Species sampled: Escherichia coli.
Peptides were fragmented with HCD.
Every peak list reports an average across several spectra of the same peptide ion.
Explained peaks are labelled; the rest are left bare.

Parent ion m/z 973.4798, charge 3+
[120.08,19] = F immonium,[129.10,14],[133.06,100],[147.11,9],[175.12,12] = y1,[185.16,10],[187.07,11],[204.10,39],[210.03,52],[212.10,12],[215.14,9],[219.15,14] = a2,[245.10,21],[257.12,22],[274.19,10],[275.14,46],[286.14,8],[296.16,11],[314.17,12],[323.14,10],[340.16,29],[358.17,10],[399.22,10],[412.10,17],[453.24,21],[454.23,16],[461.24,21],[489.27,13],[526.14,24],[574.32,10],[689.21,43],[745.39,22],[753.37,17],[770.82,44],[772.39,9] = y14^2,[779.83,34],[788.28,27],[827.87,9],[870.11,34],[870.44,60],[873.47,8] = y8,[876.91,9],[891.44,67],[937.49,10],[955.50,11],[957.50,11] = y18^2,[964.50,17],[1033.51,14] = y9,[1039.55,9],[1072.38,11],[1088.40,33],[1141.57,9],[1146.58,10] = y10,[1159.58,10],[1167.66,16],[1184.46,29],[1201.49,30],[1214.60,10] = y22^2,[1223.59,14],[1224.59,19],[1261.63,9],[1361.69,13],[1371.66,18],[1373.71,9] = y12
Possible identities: {"FVPM[Oxidation]FGM[Oxidation]YGLAEAVNLLC[Carbamidomethyl]EKEGIAAR": "90%"}
Modifications: oxidation on M4, oxidation on M7 and carbamidomethylation on C18
Chemical formula: C130H204N32O38S3
Monoisotopic mass: 2917.4176 Da
Share of listed intensity explained: 9%
Bond coverage: 8 of 25
Protein's organism: Escherichia coli
Order not fixed by the main ion series: F1-M4, F5-Y8, G9-E12, A13-V14, N15-L16, E19-A25